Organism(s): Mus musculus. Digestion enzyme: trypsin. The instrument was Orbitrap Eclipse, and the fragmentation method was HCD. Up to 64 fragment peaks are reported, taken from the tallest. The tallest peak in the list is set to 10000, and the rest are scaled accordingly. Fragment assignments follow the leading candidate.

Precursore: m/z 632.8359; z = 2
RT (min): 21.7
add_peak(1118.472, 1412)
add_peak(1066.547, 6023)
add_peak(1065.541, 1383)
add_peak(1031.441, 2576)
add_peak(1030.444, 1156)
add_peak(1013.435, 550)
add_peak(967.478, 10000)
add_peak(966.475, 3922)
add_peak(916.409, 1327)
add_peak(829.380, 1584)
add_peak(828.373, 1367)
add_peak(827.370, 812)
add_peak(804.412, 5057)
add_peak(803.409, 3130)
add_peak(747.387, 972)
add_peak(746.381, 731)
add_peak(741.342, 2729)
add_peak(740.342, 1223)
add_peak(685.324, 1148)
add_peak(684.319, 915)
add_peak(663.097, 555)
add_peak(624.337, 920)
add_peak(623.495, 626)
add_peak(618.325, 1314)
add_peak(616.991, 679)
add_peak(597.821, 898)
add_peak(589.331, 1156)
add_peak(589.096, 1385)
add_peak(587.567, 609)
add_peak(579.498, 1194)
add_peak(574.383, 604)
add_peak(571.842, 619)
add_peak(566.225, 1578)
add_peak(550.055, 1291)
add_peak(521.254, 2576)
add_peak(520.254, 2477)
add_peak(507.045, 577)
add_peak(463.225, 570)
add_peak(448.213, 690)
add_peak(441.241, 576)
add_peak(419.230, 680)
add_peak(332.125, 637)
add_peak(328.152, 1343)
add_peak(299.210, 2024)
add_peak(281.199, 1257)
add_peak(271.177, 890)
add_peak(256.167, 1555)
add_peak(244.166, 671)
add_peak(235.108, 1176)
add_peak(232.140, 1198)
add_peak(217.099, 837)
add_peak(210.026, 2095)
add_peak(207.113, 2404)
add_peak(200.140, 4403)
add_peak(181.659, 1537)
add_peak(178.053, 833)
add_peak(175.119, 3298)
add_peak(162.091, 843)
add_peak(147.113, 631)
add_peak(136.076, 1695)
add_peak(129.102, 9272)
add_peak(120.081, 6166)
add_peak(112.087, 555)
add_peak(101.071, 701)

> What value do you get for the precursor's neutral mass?
1263.657 Da, i.e. (m/z − 1.00728) × 2.

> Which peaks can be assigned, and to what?
Q immonium = 101.071, R-17 immonium = 112.087, Y immonium = 136.076, y1 = 175.119, b2 = 200.140, y2 = 232.140, b3-18 = 281.199, b3 = 299.210, y4 = 448.213, y6 = 618.325, y7 = 746.381, y8 = 803.409, y9 = 966.475, y10 = 1065.541

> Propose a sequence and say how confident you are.
AKVYGQGLSEGR (very strong)